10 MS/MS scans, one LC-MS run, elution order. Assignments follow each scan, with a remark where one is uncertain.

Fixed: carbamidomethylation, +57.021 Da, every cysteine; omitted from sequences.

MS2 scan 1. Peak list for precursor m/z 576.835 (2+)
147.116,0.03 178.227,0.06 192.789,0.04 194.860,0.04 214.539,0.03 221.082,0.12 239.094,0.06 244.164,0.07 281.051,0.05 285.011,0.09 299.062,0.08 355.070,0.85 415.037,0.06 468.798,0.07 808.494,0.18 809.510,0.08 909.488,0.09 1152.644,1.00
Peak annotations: 147.12 [y_1+ +K], 244.16 [y_2+ +P], 808.49 [y_7+], 468.80 [y_8++ +K], 909.49 [b_8+]
Sequences that fit:
1. SEKPEKPIPK (0.85)
Explained intensity: 15%
From protein: LD24910p (Dmel\CG8010, Q9VWJ4)
Precursor neutral mass: 1151.655 Da
Order not fixed by the main ion series: S1-E2, P4-I8

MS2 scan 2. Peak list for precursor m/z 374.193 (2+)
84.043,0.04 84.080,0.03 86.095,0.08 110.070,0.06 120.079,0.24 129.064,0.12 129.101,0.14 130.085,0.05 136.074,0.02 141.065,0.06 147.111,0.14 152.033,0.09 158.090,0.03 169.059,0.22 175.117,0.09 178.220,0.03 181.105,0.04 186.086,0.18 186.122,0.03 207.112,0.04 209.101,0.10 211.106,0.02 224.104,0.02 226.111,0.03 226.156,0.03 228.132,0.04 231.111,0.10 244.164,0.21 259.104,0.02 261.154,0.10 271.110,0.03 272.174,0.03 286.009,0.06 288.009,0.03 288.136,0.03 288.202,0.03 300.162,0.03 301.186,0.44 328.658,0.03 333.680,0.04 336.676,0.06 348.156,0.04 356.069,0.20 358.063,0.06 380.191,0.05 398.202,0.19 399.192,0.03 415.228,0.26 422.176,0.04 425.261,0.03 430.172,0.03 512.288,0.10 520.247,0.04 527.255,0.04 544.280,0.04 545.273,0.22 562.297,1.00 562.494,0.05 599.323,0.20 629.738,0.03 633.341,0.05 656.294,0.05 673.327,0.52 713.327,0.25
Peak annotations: 147.11 [y_1+ +K], 244.16 [y_2+ +P], 301.19 [y_3+ +G], 415.23 [y_4+ +N], 562.30 [y_5+ +F], 186.09 [b_2+ +GQ], 129.10 [y_1-H2O+], 130.09 [y_1-NH3+], 398.20 [y_4-NH3+], 545.27 [y_5-NH3+], 673.33 [y_6-NH3+], 169.06 [b_2-NH3+], 430.17 [b_4-NH3+], 158.09 [a_2+], 84.04 [imm(Q-NH3)], 84.08 [imm(K-NH3)], 120.08 [imm(F)]
Sequences that fit:
1. GQFNGPK (0.90)
Explained intensity: 58%
From protein: Pipsqueak protein (psq, Q7JN04)
Precursor neutral mass: 746.371 Da
Order not fixed by the main ion series: G1-Q2

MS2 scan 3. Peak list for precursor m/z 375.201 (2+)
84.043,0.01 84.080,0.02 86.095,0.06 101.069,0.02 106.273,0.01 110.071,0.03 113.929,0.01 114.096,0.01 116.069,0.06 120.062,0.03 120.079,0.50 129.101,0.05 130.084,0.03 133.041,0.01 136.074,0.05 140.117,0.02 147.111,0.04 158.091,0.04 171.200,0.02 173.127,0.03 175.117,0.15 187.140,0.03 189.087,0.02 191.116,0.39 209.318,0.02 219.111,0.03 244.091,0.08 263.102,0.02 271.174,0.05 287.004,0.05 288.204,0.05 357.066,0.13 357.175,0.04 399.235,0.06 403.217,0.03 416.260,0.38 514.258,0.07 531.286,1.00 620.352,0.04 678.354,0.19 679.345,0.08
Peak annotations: none
Sequences that fit: unknown
Precursor neutral mass: 748.387 Da

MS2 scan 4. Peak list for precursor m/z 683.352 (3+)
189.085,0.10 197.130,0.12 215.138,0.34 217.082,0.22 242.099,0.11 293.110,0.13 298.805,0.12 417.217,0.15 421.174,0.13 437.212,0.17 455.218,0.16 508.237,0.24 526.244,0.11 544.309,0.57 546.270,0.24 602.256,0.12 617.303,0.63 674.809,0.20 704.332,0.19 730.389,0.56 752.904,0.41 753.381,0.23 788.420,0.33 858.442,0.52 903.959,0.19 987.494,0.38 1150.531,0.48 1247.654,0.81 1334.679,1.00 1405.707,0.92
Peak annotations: 544.31 [y_5+], 1247.65 [y_11+], 1334.68 [y_12+ +S], 1405.71 [y_13+ +A], 752.90 [y_14++ +V], 788.42 [y_15++ +A], 455.22 [b_4-H2O+], 526.24 [b_5-H2O+], 215.14 [a_2+], 197.13 [internal VP]
Sequences that fit:
1. EIETAVASPNQQHVPSVNK (0.90)
Explained intensity: 48%
Precursor neutral mass: 2047.034 Da
Order not fixed by the main ion series: E1-T4, P9-V14, P15-K19

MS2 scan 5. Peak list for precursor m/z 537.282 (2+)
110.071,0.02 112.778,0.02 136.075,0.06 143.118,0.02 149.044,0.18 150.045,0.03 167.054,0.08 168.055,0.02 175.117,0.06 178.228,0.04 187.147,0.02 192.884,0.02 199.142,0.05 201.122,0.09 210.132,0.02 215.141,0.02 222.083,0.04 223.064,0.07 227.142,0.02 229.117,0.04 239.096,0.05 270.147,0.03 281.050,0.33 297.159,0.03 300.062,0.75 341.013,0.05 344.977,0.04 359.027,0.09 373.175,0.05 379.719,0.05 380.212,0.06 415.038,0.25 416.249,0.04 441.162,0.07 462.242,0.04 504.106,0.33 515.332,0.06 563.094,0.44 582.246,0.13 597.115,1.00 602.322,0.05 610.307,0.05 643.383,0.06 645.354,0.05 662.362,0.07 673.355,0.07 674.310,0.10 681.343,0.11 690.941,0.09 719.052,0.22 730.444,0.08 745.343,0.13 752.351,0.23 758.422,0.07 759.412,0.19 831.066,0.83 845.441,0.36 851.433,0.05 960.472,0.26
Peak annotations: 175.12 [y_1+ +R], 515.33 [y_4+ +VQL], 643.38 [y_5+ +Q], 845.44 [y_7+ +DS], 960.47 [y_8+ +D], 229.12 [b_2+ +LD], 201.12 [a_2+]
Sequences that fit:
1. LDDSQVQLR (0.75)
Precursor neutral mass: 1072.549 Da

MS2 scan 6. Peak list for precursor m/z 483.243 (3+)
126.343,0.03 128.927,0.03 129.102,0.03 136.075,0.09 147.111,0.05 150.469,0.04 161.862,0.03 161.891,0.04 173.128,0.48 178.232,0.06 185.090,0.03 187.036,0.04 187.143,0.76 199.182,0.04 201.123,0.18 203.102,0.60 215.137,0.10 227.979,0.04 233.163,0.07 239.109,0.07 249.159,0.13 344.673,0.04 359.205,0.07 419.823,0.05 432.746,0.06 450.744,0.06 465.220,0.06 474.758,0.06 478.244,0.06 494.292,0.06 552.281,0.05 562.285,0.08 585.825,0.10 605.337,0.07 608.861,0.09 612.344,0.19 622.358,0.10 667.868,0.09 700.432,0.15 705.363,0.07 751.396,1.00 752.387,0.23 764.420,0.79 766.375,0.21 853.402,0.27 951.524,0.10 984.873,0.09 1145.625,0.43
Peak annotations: none
Sequences that fit: none found
Precursor neutral mass: 1446.707 Da

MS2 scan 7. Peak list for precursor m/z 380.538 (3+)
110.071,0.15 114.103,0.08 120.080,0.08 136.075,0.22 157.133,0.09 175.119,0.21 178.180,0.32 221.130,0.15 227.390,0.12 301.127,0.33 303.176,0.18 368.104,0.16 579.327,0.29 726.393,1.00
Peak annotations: 175.12 [y_1+ +R], 303.18 [y_2+ +Q], 579.33 [y_4+ +YI], 726.39 [y_5+ +F], 110.07 [imm(H)], 120.08 [imm(F)], 136.08 [imm(Y)]
Sequences that fit:
1. LYHFYIQR (0.85)
Explained intensity: 63%
Precursor neutral mass: 1138.592 Da
Order not fixed by the main ion series: L1-H3, Y5-I6

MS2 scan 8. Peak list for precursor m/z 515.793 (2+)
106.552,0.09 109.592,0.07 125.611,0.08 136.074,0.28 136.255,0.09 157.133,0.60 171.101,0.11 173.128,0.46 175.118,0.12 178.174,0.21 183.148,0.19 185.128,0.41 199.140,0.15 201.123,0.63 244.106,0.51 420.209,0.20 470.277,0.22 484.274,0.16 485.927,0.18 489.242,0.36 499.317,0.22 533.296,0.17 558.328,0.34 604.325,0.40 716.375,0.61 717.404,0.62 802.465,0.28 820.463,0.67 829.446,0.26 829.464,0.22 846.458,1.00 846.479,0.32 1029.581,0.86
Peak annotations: 420.21 [y_4+], 533.30 [y_5+ +I], 604.33 [y_6+ +A], 717.40 [y_7+ +L], 846.46 [y_8+ +E], 185.13 [b_2+ +AL], 829.45 [y_8-NH3+], 157.13 [a_2+]
Sequences that fit:
1. ALELAITDGK (0.90)
Explained intensity: 33%
From protein: Hpr1 (Hpr1, Q9VNI8)
Precursor neutral mass: 1029.571 Da
Order not fixed by the main ion series: A1-L2, T7-K10

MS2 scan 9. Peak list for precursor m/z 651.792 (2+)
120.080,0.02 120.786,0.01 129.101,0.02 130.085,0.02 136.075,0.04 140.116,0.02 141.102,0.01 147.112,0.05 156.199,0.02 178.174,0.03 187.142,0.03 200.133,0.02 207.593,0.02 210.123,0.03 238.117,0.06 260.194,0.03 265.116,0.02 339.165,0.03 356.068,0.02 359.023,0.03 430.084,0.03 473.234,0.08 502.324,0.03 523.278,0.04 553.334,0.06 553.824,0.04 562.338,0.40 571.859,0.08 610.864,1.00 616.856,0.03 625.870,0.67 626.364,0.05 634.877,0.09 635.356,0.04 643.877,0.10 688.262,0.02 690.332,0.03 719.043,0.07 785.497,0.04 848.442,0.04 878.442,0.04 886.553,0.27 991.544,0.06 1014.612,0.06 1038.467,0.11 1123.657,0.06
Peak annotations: none
Sequences that fit: none found
Precursor neutral mass: 1301.569 Da

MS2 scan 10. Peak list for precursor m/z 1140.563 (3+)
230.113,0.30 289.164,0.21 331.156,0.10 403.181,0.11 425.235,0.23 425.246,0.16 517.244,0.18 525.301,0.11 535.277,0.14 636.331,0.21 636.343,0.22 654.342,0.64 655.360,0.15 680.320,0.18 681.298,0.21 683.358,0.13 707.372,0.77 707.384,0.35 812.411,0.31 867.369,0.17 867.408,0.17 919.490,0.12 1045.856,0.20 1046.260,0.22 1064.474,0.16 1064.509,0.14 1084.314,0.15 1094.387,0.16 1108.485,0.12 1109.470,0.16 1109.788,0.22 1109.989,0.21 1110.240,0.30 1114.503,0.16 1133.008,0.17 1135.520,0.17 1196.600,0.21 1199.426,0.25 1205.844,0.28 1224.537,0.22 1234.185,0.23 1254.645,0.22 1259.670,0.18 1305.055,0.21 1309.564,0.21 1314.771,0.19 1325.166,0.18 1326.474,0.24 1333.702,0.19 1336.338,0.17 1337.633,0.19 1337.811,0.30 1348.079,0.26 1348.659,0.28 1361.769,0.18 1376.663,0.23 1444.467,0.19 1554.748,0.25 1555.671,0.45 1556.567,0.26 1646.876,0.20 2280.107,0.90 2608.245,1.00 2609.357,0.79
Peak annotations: none
Sequences that fit: none found
Precursor neutral mass: 3418.667 Da

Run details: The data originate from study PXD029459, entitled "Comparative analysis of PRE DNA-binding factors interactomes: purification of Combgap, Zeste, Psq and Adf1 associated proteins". Sample organism: Drosophila melanogaster. Affinity purification coupled to mass spectrometry was used to identify proteins associated with four Polycomb Response Element DNA-binding factors (Combgap, Psq, Zeste and Adf1) in Drosophila. Nuclear extracts from S2 cells were immunoprecipitated with polyclonal antibodies against each factor or with non-immune rabbit IgG as a control, each in triplicate. S2 nuclear extract immunoprecipitated with antibody-coupled protein A Sepharose, SDS elution, TCA precipitation, SDC reduction/alkylation, trypsin digestion, SDB-RPS StageTip cleanup; nanoLC C18 reverse phase, Orbitrap Fusion Lumos, DDA with HCD. Conditions of this sample: strain: S2 cells; material: nuclear extract; extract: immunoprecipitation eluate. The proteins had been digested by trypsin. Instrument for these spectra: Orbitrap Fusion Lumos.